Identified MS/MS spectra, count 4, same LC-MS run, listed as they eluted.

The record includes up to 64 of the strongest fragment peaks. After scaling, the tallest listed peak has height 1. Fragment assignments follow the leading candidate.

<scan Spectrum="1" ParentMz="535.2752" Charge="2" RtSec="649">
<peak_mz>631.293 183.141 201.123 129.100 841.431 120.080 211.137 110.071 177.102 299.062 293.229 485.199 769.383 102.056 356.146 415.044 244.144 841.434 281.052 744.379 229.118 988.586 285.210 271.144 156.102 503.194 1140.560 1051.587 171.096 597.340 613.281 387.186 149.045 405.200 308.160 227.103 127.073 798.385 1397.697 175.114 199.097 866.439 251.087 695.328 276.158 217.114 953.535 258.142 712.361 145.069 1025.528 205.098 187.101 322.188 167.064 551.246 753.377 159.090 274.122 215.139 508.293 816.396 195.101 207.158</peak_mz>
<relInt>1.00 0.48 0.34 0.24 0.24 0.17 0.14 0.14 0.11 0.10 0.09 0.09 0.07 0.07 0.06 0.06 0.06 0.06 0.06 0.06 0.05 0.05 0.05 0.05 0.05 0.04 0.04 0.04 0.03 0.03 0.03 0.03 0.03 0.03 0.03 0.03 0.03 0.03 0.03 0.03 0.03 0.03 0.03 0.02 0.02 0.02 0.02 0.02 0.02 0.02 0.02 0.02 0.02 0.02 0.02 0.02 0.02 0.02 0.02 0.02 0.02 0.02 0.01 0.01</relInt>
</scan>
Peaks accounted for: 276.158 y2, 405.200 y3, 631.293 y5, 744.379 y6, 841.431 y7, 229.118 b2, 258.142 y2-H2O, 387.186 y3-H2O, 613.281 y5-H2O, 308.160 b3-H2O, 102.056 a1, 201.123 a2, 356.146 internal-PEE, 695.328 internal-PIPEEE
Proposed peptides:
- EVPIPEEEK	0.85
- something unlisted	0.15
Monoisotopic mass: 1068.5339 Da
Precursor neutral mass: 1068.536 Da

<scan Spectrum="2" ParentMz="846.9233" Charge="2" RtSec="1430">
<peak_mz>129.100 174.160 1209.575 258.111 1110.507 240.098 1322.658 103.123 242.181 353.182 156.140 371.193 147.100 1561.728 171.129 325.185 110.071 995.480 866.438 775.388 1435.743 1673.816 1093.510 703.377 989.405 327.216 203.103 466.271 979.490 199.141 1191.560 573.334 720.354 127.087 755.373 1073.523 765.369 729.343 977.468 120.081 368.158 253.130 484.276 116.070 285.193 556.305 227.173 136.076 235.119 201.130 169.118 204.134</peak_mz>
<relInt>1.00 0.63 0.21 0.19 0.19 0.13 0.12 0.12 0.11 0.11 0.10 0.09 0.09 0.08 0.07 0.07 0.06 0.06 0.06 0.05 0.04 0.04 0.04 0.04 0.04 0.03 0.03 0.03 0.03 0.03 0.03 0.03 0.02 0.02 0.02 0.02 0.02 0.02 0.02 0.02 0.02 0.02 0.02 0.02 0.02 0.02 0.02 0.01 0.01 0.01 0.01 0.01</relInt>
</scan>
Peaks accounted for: 703.377 y6, 866.438 y7, 995.480 y8, 1110.507 y9, 1209.575 y10, 1322.658 y11, 1435.743 y12, 258.111 b2, 371.193 b3, 484.276 b4, 977.468 y8-H2O, 1191.560 y10-H2O, 240.098 b2-H2O, 353.182 b3-H2O, 466.271 b4-H2O, 136.076 imm(Y)
Proposed peptides:
- EQIIVDEYQNTNVK	0.99
Monoisotopic mass: 1691.8366 Da
Precursor neutral mass: 1691.832 Da

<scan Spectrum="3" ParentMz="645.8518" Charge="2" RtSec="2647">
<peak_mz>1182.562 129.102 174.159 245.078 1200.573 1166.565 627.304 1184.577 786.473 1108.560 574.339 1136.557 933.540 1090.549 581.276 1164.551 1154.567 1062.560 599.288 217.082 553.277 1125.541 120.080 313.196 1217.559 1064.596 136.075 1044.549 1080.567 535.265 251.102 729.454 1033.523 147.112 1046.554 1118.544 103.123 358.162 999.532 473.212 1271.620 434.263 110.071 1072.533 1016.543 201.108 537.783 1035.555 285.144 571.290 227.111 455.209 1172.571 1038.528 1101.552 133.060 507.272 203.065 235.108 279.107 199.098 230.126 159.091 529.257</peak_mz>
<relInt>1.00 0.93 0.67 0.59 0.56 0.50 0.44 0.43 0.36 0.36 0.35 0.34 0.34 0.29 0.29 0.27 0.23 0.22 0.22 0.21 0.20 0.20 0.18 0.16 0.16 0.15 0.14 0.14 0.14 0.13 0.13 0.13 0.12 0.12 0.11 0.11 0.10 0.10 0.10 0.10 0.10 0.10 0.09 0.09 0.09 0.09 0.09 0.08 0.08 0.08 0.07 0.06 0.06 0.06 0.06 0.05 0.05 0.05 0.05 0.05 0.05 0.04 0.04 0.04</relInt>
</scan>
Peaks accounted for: 147.112 y1, 434.263 y4, 729.454 y7, 786.473 y8, 933.540 y9, 245.078 b2, 358.162 b3, 129.102 y1-H2O, 217.082 a2, 120.080 imm(F)
Proposed peptides:
- DEIFGPVVTVSK	0.85
- something unlisted	0.15
Monoisotopic mass: 1289.6867 Da
Precursor neutral mass: 1289.689 Da

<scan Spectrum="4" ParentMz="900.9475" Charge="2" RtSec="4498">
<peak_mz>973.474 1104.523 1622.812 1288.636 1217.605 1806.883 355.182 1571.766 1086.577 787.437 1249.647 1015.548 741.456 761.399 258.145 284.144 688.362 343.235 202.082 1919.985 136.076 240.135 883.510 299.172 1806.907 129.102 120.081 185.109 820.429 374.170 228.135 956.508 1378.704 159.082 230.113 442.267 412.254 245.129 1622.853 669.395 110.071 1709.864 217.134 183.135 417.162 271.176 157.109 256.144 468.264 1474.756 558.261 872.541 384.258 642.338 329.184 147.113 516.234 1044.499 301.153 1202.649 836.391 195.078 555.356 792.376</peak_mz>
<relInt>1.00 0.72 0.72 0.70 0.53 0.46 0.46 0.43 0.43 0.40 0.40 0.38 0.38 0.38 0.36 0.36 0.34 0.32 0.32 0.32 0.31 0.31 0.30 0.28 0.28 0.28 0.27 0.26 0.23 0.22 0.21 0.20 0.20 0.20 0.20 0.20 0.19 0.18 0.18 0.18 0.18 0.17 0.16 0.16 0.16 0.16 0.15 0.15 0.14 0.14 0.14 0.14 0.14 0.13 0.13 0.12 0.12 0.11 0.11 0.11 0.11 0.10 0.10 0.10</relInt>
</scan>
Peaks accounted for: 761.399 y5, 973.474 y7, 1104.523 y8, 1217.605 y9, 1288.636 y10, 1571.766 y12, 230.113 b2, 157.109 y1-H2O, 299.172 a3, 120.081 imm(F), 136.076 imm(Y)
Proposed peptides:
- TQPWAIMPDLYFYR	0.90
Monoisotopic mass: 1799.8705 Da
Precursor neutral mass: 1799.880 Da

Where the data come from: Digested with trypsin.